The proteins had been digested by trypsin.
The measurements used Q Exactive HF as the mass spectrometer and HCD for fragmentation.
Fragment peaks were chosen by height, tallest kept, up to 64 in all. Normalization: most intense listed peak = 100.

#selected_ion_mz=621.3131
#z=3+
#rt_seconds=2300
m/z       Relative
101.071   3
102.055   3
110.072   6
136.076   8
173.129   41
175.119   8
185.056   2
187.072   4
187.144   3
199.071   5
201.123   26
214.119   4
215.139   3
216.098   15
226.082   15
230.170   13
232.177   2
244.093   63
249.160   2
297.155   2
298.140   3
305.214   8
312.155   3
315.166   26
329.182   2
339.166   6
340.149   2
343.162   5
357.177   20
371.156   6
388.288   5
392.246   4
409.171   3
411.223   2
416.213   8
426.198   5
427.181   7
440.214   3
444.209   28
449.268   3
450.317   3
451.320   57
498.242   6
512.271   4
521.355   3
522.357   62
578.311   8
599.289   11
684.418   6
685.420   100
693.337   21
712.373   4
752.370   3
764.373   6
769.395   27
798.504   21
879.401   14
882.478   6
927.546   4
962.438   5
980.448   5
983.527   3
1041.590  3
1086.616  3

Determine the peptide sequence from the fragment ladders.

For precursor m/z 621.3131 and charge 3+: neutral mass 1860.917 Da.

y ions: C-terminus first, starting mass water plus a proton (19.018):
y1 175.119: +156.101 = R
y 498.242: +323.123 = possibly H + W (order not shown)
y 599.289: +101.047 = T
y 712.373: +113.084 = L/I
y 769.395: +57.022 = G
y 882.478: +113.083 = L/I
y 983.527: +101.049 = T
Subtracting the last y ion from MH+: 878.40 = a gap (residues unknown)

b series, N-terminal residue first, counted from a proton (1.007):
b1 392.246: +391.239 = S with the terminal +304.21
b2 449.268: +57.022 = G
b3 578.311: +129.043 = E
b4 693.337: +115.026 = D
b5 764.373: +71.036 = A
b6 879.401: +115.028 = D
b7 980.448: +101.047 = T

Putting the steps together: [+304.2071]-SGEDADTLGLT[gap 323.123]R. This is not a full sequence. Mass does not tell L from I, so L stands for either.

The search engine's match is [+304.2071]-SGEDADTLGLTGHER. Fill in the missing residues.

The gap of 323.123 is GHE, calculated 323.123.
Peptide mass: 1860.914 Da (calculated).

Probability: 0.99
Ions assigned: 175.119 is y1, 498.242 is y4, 599.289 is y5, 712.373 is y6, 769.395 is y7, 882.478 is y8, 983.527 is y9, 392.246 is b1, 449.268 is b2, 578.311 is b3, 693.337 is b4, 764.373 is b5, 879.401 is b6, 980.448 is b7, 752.370 is y7-NH3, 962.438 is b7-H2O, 102.055 is immonium E, 110.072 is immonium H, 305.214 is cleaved tag